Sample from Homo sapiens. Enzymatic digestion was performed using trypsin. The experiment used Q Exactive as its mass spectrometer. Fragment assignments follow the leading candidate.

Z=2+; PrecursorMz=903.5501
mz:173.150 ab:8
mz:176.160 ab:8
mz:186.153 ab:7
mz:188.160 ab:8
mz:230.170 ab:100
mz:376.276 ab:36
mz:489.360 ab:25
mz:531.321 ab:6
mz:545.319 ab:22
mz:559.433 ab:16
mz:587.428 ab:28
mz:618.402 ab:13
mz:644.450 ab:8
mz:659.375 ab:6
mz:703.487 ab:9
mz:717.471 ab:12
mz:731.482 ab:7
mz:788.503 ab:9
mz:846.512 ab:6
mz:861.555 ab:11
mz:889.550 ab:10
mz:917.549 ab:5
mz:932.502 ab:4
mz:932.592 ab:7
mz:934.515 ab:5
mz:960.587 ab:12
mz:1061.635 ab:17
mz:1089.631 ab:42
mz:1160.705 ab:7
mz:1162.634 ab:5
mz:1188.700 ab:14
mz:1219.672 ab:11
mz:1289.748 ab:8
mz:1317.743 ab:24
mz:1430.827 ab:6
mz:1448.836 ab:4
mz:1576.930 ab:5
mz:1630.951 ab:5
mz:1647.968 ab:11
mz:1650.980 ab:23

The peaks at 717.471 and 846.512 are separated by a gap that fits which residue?
Taking the difference yields 129.041, in agreement with glutamate (E), residue mass 129.043.

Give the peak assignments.
230.170,intact tag
376.276,y1+
489.360,y2+
545.319,b7++
559.433,a1+
587.428,b1+
618.402,y3+
644.450,b2+
659.375,b9++
703.487,a3+
717.471,y4+
731.482,b3+
788.503,b4+
846.512,y5+
861.555,a5+
889.550,b5+
917.549,y6+
932.592,a6+
960.587,b6+
1061.635,a7+
1089.631,b7+
1160.705,a8+
1188.700,b8+
1219.672,y10+
1289.748,a9+
1317.743,b9+
1430.827,b10+

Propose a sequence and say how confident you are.
[TMT6plex]-K[TMT6plex]GSGTAEVELK[TMT6plex] (confident, 99%)

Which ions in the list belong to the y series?
y1, y2, y3, y4, y5, y6 and y10.

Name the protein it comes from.
Pyruvate kinase PKM (PKM, P14618), residues 125 to 135.

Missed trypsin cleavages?
1 missed: after K1.

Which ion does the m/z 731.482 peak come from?
m/z 731.482 represents b3+, namely the first 3 residues (KGS), charge 1+.